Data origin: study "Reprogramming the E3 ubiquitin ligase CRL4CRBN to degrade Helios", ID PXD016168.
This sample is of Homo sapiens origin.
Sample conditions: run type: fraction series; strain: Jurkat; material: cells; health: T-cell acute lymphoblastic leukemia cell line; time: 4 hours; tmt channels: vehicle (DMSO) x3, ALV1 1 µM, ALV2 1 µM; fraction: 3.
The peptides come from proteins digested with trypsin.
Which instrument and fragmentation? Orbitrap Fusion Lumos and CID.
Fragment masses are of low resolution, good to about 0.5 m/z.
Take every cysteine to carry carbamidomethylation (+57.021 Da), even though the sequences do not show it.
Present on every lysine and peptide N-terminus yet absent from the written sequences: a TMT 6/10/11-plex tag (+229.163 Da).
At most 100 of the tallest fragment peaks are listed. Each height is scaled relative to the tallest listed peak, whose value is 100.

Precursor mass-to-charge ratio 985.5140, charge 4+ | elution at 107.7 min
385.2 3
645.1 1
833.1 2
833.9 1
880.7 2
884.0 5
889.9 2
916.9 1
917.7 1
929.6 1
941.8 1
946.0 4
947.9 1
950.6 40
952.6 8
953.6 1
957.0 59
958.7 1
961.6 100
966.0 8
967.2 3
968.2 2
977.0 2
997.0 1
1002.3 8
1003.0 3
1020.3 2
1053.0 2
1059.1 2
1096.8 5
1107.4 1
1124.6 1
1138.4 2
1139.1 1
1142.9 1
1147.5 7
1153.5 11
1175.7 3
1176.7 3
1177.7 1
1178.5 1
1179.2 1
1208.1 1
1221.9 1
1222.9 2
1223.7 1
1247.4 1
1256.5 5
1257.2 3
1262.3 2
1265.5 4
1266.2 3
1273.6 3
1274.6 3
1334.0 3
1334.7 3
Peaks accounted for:
- y(3)+ +PLR, 385.2
- y(8)+, 952.6
- y(11)+ +PHS, 1273.6
- b(13)++, 833.1
- b(17)++, 1002.3
- b(23)++, 1265.5
- y(11)-H3PO4+, 1175.7
- b(10)-H2O+, 1334.7
- y(8)+ iso1, 953.6
Interpretation: QENIAGPCRPAQLPAVAPIAASSHPHSSVITS[+79.9663]PLR 60% or QENIAGPCRPAQLPAVAPIAASSHPHSS[+79.9663]VITSPLR 15% or QENIAGPCRPAQLPAVAPIAASSHPHS[+79.9663]SVITSPLR 5% or QENIAGPCRPAQLPAVAPIAASSHPHSSVIT[+79.9663]SPLR 5% or other 15%
Same sequence; the site is what is uncertain.
Source protein: B-cell lymphoma/leukemia 11B (BCL11B, Q9C0K0) | Position in protein: 138-172 | Organism: Homo sapiens | Measured neutral mass: 3938.027 Da